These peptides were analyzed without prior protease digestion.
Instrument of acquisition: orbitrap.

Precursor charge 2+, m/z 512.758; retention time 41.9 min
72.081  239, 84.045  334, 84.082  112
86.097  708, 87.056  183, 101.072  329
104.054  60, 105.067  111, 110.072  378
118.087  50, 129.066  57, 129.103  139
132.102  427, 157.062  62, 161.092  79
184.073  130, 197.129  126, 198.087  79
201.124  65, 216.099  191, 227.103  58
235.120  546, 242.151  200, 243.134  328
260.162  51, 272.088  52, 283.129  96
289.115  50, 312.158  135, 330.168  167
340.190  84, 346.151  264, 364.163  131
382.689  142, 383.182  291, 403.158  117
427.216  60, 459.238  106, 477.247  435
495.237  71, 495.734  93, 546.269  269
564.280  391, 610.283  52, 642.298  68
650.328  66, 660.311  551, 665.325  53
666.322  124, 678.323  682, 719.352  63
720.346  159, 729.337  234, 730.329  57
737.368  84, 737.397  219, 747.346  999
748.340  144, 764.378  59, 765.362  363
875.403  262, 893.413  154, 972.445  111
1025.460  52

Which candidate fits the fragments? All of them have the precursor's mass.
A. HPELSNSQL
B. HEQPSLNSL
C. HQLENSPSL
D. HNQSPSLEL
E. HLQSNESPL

A
Matched ions (b and y): 10 for A, 2 for B, 2 for C, 4 for D and 2 for E.

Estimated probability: 99%
Labelled peaks: 84.045 (imm E-H2O); 86.097 (imm L/I); 87.056 (imm N); 101.072 (imm Q); 110.072 (imm H); 132.102 (y1); 198.087 (int SQ-H2O); 201.124 (int LS); 216.099 (int SQ); 227.103 (int PE); 235.120 (b2); 242.151 (y2-H2O); 243.134 (y2-NH3); 260.162 (y2); 289.115 (int SNS); 330.168 (y3-NH3); 340.190 (int PEL); 346.151 (b3-H2O); 364.163 (b3); 383.182 (b7++); 459.238 (b4-H2O); 477.247 (b4); 546.269 (b5-H2O); 564.280 (b5); 650.328 (a6); 660.311 (b6-H2O); 678.323 (b6); 747.346 (b7-H2O); 765.362 (b7); 875.403 (b8-H2O); 893.413 (b8)